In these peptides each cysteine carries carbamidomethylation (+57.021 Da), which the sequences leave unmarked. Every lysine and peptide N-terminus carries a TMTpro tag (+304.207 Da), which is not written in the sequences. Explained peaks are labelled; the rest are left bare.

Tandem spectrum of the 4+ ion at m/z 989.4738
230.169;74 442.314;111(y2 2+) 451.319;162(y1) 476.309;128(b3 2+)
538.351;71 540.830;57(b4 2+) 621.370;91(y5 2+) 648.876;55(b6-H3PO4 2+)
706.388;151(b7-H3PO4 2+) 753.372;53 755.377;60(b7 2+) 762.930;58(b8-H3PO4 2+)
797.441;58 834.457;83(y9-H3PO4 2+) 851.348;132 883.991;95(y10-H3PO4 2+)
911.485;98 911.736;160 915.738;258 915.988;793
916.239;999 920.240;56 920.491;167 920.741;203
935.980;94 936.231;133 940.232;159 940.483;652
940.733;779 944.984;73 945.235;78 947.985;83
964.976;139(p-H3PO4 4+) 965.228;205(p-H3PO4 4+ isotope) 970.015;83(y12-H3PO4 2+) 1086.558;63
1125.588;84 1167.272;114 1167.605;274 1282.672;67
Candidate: VKDEFS[Phospho]DLS[Phospho]EGDVLS[Phospho]EDENDKK
Posterior probability: 0.95
Modified residues: phosphorylation on S6, phosphorylation on S9 and phosphorylation on S15; Formula: C136[13C]28H267N30[15N]8O66P3; Error: +1.0 ppm; Species: Homo sapiens; Neutral mass: 3953.866 Da

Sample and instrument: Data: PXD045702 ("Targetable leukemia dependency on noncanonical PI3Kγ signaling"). This one is from Homo sapiens. The sample: extract: phosphopeptide enrichment (Fe-NTA). The protease here was trypsin. The mass spectrometer used was Orbitrap Fusion Lumos, with HCD as the fragmentation method.